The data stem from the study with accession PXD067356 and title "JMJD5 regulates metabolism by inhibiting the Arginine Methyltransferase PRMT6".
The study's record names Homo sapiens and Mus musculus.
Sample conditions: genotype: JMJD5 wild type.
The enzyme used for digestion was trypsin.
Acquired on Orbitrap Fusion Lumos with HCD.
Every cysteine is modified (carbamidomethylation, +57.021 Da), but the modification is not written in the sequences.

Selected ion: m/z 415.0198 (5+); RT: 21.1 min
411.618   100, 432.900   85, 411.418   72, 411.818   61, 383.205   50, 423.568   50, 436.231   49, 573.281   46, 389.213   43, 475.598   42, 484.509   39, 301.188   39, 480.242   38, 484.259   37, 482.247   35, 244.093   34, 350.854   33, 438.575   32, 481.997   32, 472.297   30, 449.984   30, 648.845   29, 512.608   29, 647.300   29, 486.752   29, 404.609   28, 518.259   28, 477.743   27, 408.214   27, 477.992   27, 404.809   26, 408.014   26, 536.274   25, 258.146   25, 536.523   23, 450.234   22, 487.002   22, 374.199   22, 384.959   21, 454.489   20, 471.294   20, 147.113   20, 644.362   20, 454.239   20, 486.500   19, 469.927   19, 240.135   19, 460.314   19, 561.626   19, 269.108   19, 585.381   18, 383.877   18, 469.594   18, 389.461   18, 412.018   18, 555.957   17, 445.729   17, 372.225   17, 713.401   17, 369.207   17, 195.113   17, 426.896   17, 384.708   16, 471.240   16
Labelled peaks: [(147.113, "y1"), (389.213, "y3"), (195.113, "y3^2"), (518.259, "y4"), (647.300, "y5"), (436.231, "y10^3"), (383.205, "b7^2"), (350.854, "b9^3"), (383.877, "b10^3"), (648.845, "b11^2"), (432.900, "b11^3"), (475.598, "b12^3"), (561.626, "b14^3"), (258.146, "y2-17"), (374.199, "b7-18^2"), (411.418, "p-18^5"), (411.618, "p-17^5"), (411.818, "p-17^5 iso1"), (412.018, "p-17^5 iso2")]
Candidate: HTRLAGEERVFKEENQK, 99%
Mods: none
Chemical formula: C88H143N29O29
Bond coverage: 8 of 16
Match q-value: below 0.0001
From protein: Bcl-2-associated transcription factor 1 (BCLAF1, Q9NYF8)
Species: Homo sapiens
Neutral mass: 2070.063 Da